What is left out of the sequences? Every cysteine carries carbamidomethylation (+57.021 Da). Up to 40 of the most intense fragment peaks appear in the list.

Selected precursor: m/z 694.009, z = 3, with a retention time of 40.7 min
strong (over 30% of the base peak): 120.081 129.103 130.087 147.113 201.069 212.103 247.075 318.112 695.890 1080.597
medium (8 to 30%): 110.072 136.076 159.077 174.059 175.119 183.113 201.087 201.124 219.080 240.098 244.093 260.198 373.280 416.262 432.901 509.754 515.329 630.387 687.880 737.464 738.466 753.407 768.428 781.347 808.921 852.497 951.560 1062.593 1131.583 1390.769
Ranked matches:
- MDAEQDPNVQ(+0.98)VDHLNLLK: likely, 80%
- MDAEQDPN(+0.98)VQVDHLNLLK: unlikely, 20%
Protein: Nucleobindin-1 (NUCB1, Q02818)
Species: Homo sapiens
Interpreted peaks, assuming the first: [(110.072, "imm(H)"), (129.103, "y1-H2O"), (130.087, "y1-NH3"), (147.113, "y1"), (201.087, "AE internal"), (212.103, "PN internal"), (219.080, "a2"), (244.093, "QD internal"), (247.075, "b2"), (260.198, "y2"), (318.112, "b3"), (373.280, "y3"), (695.890, "y12(2+)"), (737.464, "y6"), (753.407, "y13(2+)"), (808.921, "y14-NH3(2+)"), (852.497, "y7"), (951.560, "y8"), (1062.593, "y9-H2O"), (1080.597, "y9"), (1390.769, "y12")]

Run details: Taxonomy: Homo sapiens. Proteolysis: trypsin. The technique used to fragment the peptides was HCD.